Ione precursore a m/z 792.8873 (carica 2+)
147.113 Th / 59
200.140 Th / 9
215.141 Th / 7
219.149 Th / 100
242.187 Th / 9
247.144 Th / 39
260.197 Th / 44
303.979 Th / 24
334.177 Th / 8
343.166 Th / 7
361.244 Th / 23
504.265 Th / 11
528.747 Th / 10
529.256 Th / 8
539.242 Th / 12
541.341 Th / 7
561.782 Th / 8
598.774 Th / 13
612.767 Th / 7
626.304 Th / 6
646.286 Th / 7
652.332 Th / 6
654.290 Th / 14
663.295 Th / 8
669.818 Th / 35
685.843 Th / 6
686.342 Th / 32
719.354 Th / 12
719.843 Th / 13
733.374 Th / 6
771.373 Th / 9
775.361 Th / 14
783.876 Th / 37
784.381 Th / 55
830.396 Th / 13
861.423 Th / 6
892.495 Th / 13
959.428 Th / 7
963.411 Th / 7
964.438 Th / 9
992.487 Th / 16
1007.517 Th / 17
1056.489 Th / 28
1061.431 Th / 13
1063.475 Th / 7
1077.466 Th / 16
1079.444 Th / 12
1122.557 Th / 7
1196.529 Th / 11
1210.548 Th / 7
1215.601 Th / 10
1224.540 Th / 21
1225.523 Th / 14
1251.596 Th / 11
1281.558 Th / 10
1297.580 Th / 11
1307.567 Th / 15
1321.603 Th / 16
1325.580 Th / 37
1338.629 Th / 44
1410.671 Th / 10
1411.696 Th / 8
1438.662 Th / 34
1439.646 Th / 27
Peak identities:
147.113: y1
215.141: internal-TL
219.149: a2
242.187: y2-18
247.144: b2
260.197: y2
334.177: b3
361.244: y3
504.265: y8^2
539.242: b9^2
561.782: y9^2
612.767: b10^2
626.304: y10^2
654.290: b11-18^2
663.295: b11^2
669.818: y11^2
719.354: y12^2
719.843: b12^2
783.876: p-18^2
784.381: p-17^2
892.495: y7
963.411: b8
1007.517: y8
1077.466: b9
1122.557: y9
1196.529: a10
1224.540: b10
1251.596: y10
1297.580: a11
1307.567: b11-18
1321.603: y11-17
1325.580: b11
1338.629: y11
1410.671: a12
1438.662: b12
What it could be:
1. FVSEDDRNNFTLK	near certain, 99%
Mods: none
Elemental formula: C69H105N19O24
Monoisotopic mass: 1583.7580 Da
Error: +1.3 ppm
Protein match: Heat shock 70 kDa protein 4 (HSPA4, E1BBY7)
Taxon: Bos taurus

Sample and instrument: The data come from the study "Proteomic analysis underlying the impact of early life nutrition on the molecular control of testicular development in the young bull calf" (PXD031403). The sample was obtained from Bos taurus. The sample: material: testes parenchyma. Proteins were subjected to digestion with trypsin. How were the spectra acquired? On Q Exactive, using HCD.